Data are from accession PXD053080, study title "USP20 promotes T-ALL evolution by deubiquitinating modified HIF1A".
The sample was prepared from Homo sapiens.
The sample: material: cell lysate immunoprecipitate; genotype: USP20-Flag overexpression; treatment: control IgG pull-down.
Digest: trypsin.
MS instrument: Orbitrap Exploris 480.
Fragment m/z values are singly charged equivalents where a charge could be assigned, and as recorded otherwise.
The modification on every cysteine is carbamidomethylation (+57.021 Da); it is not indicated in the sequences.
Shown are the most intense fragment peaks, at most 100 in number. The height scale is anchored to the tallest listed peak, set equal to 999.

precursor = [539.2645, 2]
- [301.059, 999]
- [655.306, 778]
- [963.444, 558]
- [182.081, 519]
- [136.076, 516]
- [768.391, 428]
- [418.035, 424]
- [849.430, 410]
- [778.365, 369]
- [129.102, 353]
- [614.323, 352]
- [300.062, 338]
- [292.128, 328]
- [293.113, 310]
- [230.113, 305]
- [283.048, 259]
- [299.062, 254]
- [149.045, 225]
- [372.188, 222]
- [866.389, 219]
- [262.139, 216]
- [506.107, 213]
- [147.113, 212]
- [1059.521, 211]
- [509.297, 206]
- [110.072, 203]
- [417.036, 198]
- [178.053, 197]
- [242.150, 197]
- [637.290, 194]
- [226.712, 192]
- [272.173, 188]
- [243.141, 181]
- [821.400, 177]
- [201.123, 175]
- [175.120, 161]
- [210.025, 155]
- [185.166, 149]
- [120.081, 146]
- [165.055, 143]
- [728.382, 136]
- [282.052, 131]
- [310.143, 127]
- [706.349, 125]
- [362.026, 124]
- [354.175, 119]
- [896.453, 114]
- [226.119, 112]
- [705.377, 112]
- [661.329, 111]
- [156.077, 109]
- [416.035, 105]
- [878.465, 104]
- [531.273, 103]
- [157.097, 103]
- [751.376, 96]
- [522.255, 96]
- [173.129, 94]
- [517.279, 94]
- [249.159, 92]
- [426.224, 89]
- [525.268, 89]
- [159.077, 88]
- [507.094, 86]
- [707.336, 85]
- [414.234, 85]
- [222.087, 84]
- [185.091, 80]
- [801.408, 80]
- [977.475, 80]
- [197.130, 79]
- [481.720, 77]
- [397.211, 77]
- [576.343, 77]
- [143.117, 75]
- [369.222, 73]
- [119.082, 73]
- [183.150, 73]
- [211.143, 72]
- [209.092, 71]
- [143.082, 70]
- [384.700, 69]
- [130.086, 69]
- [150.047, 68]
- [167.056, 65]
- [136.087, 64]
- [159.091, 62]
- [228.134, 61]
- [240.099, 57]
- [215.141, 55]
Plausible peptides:
1. NKEPGEIQY - very high
Mods: none
Calculated mass: 1076.5138 Da
Precursor mass error: +0.6 ppm
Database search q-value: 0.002
Source protein: Chromodomain-helicase-DNA-binding protein 1 (CHD1, O14646)
Protein's organism: Homo sapiens
Precursor neutral mass: 1076.514 Da
Fragment matches:
y1: 182.08
y2: 310.14
y6: 706.35
b2: 243.14
b3: 372.19
b6: 655.31
b7: 768.39
b7++: 384.70
b8: 896.45
y2-H2O: 292.13
y2-NH3: 293.11
b2-NH3: 226.12
b3-H2O: 354.18
b6-H2O: 637.29
b7-NH3: 751.38
int. PGEI: 397.21
int. PGEIQ: 525.27
imm. Y: 136.08